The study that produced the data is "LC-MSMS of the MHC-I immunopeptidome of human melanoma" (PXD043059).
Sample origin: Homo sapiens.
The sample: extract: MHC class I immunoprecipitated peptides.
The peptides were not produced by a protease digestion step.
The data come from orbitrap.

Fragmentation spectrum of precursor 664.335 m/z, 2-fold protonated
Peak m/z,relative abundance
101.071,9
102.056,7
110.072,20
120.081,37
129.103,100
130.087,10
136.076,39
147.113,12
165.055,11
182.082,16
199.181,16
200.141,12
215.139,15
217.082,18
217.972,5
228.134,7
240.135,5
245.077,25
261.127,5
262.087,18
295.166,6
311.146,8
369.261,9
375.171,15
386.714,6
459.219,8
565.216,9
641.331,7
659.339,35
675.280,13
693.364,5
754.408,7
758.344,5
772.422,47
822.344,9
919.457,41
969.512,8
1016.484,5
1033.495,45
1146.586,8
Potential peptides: {"KSQDTVLM[Oxidation]NLY": "almost certain, 99%"}
Formula: C57H94N14O20S | Bonds covered: 6 of 10 | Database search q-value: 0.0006 | Protein: Pre-rRNA-processing protein TSR1 homolog (TSR1, Q2NL82) | Taxon: Homo sapiens | Order taken from the database: K1-D4, T5-V6
Fragment assignments: 101.07: imm Q, 136.08: imm Y, 182.08: y1, 295.17: y2, 375.17: LM[Oxidation]N internal, 386.71: b7++, 459.22: b4, 641.33: b6-H2O, 659.34: b6, 754.41: b7-H2O, 772.42: b7, 919.46: b8, 1033.50: b9, 1146.59: b10